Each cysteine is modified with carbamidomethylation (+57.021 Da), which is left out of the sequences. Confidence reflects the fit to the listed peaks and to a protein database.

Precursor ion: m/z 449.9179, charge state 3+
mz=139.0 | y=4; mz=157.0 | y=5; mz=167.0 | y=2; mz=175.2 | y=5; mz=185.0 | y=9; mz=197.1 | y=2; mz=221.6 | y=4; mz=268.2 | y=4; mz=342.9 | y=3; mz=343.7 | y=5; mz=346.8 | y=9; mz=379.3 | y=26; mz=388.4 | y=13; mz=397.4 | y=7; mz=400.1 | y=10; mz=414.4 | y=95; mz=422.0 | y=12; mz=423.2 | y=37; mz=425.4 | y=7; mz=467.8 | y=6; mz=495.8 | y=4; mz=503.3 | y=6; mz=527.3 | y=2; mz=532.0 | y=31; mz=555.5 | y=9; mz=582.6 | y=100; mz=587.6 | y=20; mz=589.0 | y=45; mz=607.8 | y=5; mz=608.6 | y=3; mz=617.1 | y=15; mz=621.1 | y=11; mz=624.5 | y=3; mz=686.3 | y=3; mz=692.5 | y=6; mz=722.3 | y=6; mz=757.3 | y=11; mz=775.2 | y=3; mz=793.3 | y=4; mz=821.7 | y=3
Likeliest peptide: (+26)-ASTGAIEHIPVAR (85%) or anything else (15%)
PTMs: an acetaldehyde adduct on the N-terminus; Calculated monoisotopic mass: 1346.7306 Da; Matched intensity: 62%; Protein's organism: Bacillus subtilis
Assigned peaks:
  175.2 y1
  185.0 b2
  268.2 b3-H2O
  346.8 y6++
  388.4 b8-H2O++
  397.4 b8++
  414.4 b5
  425.4 y4-NH3
  467.8 y8++
  503.3 y9++
  527.3 b6
  532.0 y10++
  555.5 y5
  582.6 y11++
  587.6 b12++
  617.1 y12-H2O++
  692.5 y6
  793.3 b8

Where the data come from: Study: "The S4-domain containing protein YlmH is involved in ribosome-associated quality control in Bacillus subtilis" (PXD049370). Source organism: Bacillus subtilis subsp. subtilis str. 168. Conditions of this sample: strain: 168; material: cells; medium: LB; extract: anti-FLAG affinity pull-down, in-gel tryptic digest. Proteins were proteolysed with trypsin. Spectrometer: Q Exactive Plus. Fragment m/z values are accurate only to about 0.5.